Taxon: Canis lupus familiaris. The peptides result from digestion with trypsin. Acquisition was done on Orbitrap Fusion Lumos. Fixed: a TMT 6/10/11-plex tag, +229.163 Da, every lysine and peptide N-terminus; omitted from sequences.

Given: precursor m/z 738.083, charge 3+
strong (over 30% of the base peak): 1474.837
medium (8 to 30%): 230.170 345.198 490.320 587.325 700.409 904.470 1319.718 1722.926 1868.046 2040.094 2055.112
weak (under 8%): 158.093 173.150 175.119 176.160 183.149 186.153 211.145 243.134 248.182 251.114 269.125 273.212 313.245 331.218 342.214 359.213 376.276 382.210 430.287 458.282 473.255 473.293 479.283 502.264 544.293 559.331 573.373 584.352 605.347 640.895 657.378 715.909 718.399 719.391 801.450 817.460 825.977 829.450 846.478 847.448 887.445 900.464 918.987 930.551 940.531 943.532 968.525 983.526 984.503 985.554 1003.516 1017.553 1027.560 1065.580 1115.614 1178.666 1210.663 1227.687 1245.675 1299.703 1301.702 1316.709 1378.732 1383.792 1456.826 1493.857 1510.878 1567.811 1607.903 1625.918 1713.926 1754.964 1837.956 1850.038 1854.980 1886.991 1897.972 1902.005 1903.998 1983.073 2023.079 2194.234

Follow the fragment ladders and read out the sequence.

From precursor m/z 738.083 and charge 3+, the neutral mass comes to 2211.227 Da.

y ladder, starting at 19.018 for water plus a proton, read from the C-terminus:
y1 376.276: +357.258 = K(+229.16)
y2 490.320: +114.044 = N
y3 605.347: +115.027 = D
y4 719.391: +114.044 = N
y5 847.448: +128.057 = Q
y6 904.470: +57.022 = G
y7 1017.553: +113.083 = L/I
y9 1227.687: +210.134 = a mass that would fit L/I + P
y10 1383.792: +156.105 = R
y12 1625.918: +242.126 = a mass that would fit E + L/I
y13 1754.964: +129.046 = E
y14 1868.046: +113.082 = L/I
Going from the last y ion to the whole peptide (MH+): 344.19 = D with the terminal +229.16

b series, N-terminal residue first, counted from a proton (1.007):
b1 345.198: +344.191 = D with the terminal +229.16
b2 458.282: +113.084 = L/I
b3 587.325: +129.043 = E
b4 700.409: +113.084 = L/I
b5 829.450: +129.041 = E
b6 985.554: +156.104 = R
b 1493.857: +508.303 = a gap, left open
b 1607.903: +114.046 = N
b 1722.926: +115.023 = D
Step from the final b ion to the whole peptide (MH+ - H2O): 471.30 = a mass that would fit K(+229.16) + N

Together the steps give DLELER[gap 210.134]LGQNDNK, with each open stretch written as its mass. L stands for leucine or isoleucine, which have the same mass.

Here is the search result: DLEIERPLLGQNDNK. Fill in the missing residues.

Gap 210.134 -> PL (210.137)
Calculated mass 2211.226 Da; observed 2211.227 Da.

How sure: very strong
Annotated peaks: tag ion (230.170); b1 (345.198); y1 (376.276); a2 (430.287); b2 (458.282); y2-NH3 (473.293); y2 (490.320); a3 (559.331); b3 (587.325); y3 (605.347); b4 (700.409); y4 (719.391); b5 (829.450); y5 (847.448); y6-NH3 (887.445); y6 (904.470); b14 2+ (918.987); b6-NH3 (968.525); b6 (985.554); y7 (1017.553); b7-NH3 (1065.580); b8-NH3 (1178.666); y9-NH3 (1210.663); y9 (1227.687); y10 (1383.792); b11 (1493.857); b12 (1607.903); y12 (1625.918); b13 (1722.926); y13 (1754.964); y14-H2O (1850.038); y14 (1868.046)